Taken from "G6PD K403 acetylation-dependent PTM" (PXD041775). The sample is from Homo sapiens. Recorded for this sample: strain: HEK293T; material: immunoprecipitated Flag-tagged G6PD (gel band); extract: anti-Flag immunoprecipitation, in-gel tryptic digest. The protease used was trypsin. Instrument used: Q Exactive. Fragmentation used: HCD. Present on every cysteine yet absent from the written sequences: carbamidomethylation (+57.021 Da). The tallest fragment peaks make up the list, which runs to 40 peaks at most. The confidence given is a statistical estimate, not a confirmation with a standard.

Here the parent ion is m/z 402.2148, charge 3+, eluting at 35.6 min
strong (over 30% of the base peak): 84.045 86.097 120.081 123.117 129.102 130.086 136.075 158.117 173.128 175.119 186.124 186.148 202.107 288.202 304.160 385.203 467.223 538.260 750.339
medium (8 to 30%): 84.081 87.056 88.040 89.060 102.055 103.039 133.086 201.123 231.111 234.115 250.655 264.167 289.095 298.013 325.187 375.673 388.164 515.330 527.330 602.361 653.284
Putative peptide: NVKLPDAYER
Certainty: very strong, 99%
Molecular formula: C53H85N15O17; Monoisotopic mass: 1203.6248 Da; Precursor error: -1.8 ppm; Matched intensity: 44%; Bonds covered: 6 of 9; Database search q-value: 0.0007; From protein: Glucose-6-phosphate 1-dehydrogenase (G6PD, P11413); Taxon: Homo sapiens
Fragment annotation:
y1+ +R: 175.119
y2+ +E: 304.160
y3+ +Y: 467.223
y3++: 234.115
y4+ +A: 538.260
y5+ +D: 653.284
y6+ +P: 750.339
y6++: 375.673
b3-NH3+: 325.187
a1+: 87.056
a2+: 186.124
immonium E-H2O: 84.045
immonium K-NH3: 84.081
immonium L/I: 86.097
immonium D: 88.040
immonium E: 102.055
immonium Y: 136.075